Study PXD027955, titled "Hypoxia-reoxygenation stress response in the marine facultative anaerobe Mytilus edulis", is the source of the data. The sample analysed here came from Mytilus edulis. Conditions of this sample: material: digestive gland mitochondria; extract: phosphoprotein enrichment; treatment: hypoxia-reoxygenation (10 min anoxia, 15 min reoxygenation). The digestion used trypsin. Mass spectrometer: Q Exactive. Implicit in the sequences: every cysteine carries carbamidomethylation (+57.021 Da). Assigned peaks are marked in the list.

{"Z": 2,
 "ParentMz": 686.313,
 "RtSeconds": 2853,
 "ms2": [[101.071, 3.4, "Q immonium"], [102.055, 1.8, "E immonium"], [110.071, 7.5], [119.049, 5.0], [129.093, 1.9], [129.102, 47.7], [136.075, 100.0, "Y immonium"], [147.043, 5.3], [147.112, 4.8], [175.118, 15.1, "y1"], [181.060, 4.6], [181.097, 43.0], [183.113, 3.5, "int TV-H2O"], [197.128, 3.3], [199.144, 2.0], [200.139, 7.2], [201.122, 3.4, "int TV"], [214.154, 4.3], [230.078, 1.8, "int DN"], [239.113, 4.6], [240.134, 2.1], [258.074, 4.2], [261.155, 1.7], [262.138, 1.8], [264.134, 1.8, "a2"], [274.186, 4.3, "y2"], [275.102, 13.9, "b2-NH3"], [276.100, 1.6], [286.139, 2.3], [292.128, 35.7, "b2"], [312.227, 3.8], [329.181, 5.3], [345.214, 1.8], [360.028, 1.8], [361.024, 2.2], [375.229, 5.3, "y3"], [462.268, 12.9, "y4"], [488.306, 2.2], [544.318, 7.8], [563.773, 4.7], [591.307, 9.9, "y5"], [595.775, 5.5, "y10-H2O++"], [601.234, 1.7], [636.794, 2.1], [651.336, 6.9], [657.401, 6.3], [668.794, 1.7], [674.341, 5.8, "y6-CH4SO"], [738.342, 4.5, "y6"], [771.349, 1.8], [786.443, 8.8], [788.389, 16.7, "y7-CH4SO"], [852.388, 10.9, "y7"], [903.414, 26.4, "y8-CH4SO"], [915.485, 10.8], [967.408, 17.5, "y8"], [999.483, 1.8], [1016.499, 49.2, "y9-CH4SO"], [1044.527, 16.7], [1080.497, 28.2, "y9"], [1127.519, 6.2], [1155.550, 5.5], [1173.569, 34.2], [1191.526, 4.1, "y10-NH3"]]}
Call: YQLDNM(ox)ESTVR
Posterior probability: 0.99
Modifications: oxidation on M6
Chemical formula: C56H90N16O22S
Monoisotopic mass: 1370.6136 Da
Matched intensity: 57%
Cleavages seen: 9 of 10
Precursor neutral mass: 1370.611 Da
Residues whose order the peaks leave open: Y1-Q2
Apparently also in the isolation window: AKEEEELQQLR, 2+, precursor 686.86. Ions: 200.14 b2; 329.18 b3; 544.32 y4; 657.40 y5; 786.44 y6; 915.49 y7; 1044.53 y8; 1173.57 y9